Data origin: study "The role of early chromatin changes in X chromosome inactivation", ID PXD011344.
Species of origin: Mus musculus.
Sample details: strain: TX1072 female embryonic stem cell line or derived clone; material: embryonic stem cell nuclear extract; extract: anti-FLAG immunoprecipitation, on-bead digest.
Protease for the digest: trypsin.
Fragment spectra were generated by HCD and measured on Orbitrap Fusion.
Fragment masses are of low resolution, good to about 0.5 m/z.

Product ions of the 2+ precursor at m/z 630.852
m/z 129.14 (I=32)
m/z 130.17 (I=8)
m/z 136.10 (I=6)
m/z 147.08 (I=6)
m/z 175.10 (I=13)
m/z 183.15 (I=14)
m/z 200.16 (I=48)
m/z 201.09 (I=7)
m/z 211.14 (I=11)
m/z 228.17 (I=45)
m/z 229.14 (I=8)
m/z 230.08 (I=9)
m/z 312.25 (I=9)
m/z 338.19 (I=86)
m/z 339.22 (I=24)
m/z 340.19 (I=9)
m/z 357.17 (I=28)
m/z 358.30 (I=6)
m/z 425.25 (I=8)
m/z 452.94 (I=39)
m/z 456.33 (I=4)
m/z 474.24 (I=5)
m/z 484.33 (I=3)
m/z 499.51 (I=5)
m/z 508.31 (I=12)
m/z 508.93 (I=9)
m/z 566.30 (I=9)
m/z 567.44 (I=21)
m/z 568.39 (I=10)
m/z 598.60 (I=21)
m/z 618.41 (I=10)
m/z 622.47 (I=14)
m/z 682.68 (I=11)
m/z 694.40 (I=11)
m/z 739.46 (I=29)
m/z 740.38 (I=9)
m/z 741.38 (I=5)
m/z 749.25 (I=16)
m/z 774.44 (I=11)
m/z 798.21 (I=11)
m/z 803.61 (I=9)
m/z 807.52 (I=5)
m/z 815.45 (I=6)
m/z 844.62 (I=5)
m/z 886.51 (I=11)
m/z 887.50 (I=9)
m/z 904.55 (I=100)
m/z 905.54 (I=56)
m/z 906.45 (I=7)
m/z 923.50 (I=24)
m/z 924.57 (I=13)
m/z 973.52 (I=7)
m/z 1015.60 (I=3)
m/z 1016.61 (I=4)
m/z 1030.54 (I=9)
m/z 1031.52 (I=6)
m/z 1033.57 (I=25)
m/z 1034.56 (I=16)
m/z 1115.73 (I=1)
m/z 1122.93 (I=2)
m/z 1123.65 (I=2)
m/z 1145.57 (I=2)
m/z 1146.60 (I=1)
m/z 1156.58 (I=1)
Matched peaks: 136.10 (Y immonium), 175.10 (y1), 200.16 (a2), 211.14 (b2-NH3), 228.17 (b2), 338.19 (y2), 357.17 (b3), 358.30 (b3 iso1), 452.94 (y7++), 508.31 (y8-H2O++), 566.30 (y4), 567.44 (b5), 568.39 (b5 iso1), 694.40 (y5), 807.52 (y6), 886.51 (y7-H2O), 904.55 (y7), 905.54 (y7 iso1), 923.50 (b8), 924.57 (b8 iso1), 1015.60 (y8-H2O), 1016.61 (y8-NH3), 1033.57 (y8), 1034.56 (y8 iso1)
Call: NLEPLKLDYR, 99%
Share of listed intensity explained: 62% | Bond coverage: 7 of 9 | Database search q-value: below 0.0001 | Source protein: Protein scribble homolog (Scrib, Q80U72) | Residues: 1246-1255 | Residues whose order the peaks leave open: N1-L2, L7-D8